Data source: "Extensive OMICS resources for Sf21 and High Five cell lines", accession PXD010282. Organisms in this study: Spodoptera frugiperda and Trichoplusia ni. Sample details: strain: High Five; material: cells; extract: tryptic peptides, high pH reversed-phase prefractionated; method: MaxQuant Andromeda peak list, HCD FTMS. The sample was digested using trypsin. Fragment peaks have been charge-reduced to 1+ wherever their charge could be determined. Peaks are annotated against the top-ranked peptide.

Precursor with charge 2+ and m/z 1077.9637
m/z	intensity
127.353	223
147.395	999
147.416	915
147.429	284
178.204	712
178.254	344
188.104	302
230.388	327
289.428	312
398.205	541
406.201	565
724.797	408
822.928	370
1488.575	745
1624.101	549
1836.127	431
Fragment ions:
406.201: y4+
1488.575: y14+
ID: (pyro)-QNSIIQGNESSESYNDGSSR (60%)
Measured neutral mass: 2153.913 Da